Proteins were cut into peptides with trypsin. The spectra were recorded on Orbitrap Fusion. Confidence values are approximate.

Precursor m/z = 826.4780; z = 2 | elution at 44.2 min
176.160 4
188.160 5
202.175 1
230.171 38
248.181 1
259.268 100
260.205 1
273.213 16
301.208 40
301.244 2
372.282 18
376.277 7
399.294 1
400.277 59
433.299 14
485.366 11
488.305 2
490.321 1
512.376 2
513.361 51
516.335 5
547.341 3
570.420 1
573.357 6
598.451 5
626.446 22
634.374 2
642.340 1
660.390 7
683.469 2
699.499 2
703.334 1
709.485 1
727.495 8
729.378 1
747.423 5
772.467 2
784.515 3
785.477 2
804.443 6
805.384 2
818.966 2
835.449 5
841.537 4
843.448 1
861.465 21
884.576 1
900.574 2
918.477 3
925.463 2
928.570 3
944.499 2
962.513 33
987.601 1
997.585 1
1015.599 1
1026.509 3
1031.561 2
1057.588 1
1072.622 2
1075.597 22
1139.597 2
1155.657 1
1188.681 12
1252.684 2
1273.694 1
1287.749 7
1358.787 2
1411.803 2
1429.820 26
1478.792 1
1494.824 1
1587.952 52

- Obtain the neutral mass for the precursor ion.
  1650.941 Da; that is (m/z − 1.00728) times 2.

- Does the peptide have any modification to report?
  Yes, the peptide is modified: a TMT 6/10/11-plex tag on the N-terminus, oxidation on M11 and a TMT 6/10/11-plex tag on K13.

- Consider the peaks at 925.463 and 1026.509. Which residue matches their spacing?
  They sit 101.046 apart, and that matches threonine (T) (residue mass 101.048).

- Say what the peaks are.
  cleaved tag: 230.171
a1: 273.213
b1: 301.208
a2: 372.282
y1: 376.277
b2: 400.277
y2: 433.299
a3: 485.366
b3: 513.361
y3-CH4SO: 516.335
y4-CH4SO: 573.357
a4: 598.451
b4: 626.446
y5-CH4SO: 660.390
a5: 699.499
b5-H2O: 709.485
b5: 727.495
y6-CH4SO: 747.423
b6: 784.515
y7-CH4SO: 804.443
b7: 841.537
y8-CH4SO: 861.465
a8: 900.574
y8: 925.463
b8: 928.570
y9-CH4SO: 962.513
a9: 987.601
b9-H2O: 997.585
b9: 1015.599
y9: 1026.509
b10: 1072.622
y10-CH4SO: 1075.597
y10: 1139.597
b11-CH4SO: 1155.657
y11-CH4SO: 1188.681
y11: 1252.684
y12-CH4SO: 1287.749

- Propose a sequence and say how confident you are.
  [TMT6plex]-AVIITGGSSGM[Oxidation]GK[TMT6plex]
Conf.: 0.99

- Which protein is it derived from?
  Probable 2,4-dienoyl-CoA reductase [(2E)-enoyl-CoA-producing] (fadH, O34717), residues 5 to 17.